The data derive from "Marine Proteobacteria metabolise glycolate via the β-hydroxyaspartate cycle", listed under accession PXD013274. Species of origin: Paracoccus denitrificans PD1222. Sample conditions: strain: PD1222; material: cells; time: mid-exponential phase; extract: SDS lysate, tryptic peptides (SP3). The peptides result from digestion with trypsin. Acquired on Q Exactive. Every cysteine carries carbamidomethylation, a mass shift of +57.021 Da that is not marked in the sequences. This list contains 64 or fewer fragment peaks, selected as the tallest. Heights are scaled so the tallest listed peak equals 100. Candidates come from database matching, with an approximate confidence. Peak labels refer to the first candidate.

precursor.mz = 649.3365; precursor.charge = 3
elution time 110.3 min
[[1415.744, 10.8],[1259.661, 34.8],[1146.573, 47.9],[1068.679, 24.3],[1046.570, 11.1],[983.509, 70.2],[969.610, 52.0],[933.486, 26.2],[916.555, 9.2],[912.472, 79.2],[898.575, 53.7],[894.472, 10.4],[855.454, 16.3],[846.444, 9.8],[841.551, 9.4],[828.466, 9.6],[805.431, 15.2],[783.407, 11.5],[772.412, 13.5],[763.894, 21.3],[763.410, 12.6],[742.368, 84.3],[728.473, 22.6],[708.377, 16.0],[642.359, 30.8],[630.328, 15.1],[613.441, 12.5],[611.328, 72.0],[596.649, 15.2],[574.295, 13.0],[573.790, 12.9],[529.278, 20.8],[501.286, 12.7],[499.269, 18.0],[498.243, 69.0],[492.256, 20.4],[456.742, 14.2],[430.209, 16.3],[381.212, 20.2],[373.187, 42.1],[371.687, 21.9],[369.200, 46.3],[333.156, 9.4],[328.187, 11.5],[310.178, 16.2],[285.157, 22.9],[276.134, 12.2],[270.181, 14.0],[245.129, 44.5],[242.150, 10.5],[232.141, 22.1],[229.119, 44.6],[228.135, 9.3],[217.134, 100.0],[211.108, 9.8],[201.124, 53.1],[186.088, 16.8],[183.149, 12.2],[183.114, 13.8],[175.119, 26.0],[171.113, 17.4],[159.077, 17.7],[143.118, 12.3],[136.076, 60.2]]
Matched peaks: y1 at 175.119, y2 at 232.141, y3 at 369.200, y4 at 498.243, y5 at 611.328, y6 at 742.368, y6²⁺ at 371.687, y7 at 855.454, y8 at 912.472, y8²⁺ at 456.742, y9 at 983.509, y9²⁺ at 492.256, y10 at 1146.573, y10²⁺ at 573.790, y11 at 1259.661, y11²⁺ at 630.328, y13 at 1415.744, y13²⁺ at 708.377, y14²⁺ at 772.412, y16²⁺ at 894.472, y16³⁺ at 596.649, b2 at 159.077, y14-H2O²⁺ at 763.410, y14-NH3²⁺ at 763.894, b8-NH3 at 783.407, a3 at 228.135, internal GL-CO at 143.118, internal GL at 171.113, internal QG at 186.088, internal PF-CO at 217.134, internal AGL at 242.150, internal PF at 245.129, internal GVL at 270.181, internal FQ at 276.134, internal QGV at 285.157, internal FQG at 333.156, internal PFQ at 373.187, internal PFQG at 430.209, internal PFQGV at 529.278, internal PFQGVL at 642.359, Imm-Y at 136.076, y10²⁺ iso1 at 574.295
Suggested sequence: GTPFQGVLYAGLMIEHGR - 0.99
Calculated mass: 1944.9880 Da
Intensity explained: 73%
Backbone bonds with an ion: 14 of 17
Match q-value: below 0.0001
Measured neutral mass: 1944.988 Da